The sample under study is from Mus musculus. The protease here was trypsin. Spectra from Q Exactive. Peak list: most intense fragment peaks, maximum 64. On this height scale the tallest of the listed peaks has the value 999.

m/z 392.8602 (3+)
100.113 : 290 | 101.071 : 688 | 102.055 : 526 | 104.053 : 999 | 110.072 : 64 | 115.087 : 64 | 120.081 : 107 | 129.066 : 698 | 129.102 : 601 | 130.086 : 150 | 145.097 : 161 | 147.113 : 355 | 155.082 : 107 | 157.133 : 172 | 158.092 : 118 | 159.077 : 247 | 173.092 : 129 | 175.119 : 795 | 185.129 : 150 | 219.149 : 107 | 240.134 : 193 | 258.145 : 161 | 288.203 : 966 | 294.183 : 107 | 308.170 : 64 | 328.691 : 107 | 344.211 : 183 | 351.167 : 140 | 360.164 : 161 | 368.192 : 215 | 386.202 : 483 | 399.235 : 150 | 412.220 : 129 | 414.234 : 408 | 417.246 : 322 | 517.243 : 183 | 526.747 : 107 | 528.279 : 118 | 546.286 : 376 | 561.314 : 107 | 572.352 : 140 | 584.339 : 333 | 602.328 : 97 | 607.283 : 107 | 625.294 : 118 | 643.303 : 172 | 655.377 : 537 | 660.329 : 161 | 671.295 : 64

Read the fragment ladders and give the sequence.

For the precursor at m/z 392.8602 in charge state 3+, the neutral mass is 1175.559 Da.

y ladder as read from the C-terminus, with water plus a proton (19.018) as the base:
y1 175.119: +156.101 = R
y2 288.203: +113.084 = L/I
y3 417.246: +129.043 = E
y4 546.286: +129.040 = E
y5 660.329: +114.043 = N
MH+ - last y ion: 516.24 = an unresolved gap

For the b series, read from the N-terminus and start from a proton (1.007):
b2 258.145: +257.138 = a gap that may be E + K, or R + T (this step gives no order)
b3 386.202: +128.057 = Q
b4 517.243: +131.041 = M

What the steps support is [gap 257.138]QMNEELR; they leave the rest open. Any L could be I.

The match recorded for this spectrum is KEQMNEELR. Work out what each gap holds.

The gap of 257.138 is KE, calculated 257.138.
Peptide mass: 1175.560 Da (calculated).

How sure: almost certain
Fragment ions:
imm. Q: 101.071
imm. E: 102.055
imm. M: 104.053
y1-17: 158.092
y1: 175.119
b2-18: 240.134
b2: 258.145
y2: 288.203
b3-18: 368.192
b3: 386.202
y3-18: 399.235
y3: 417.246
b4: 517.243
y4-18: 528.279
y4: 546.286
y5-17: 643.303
y5: 660.329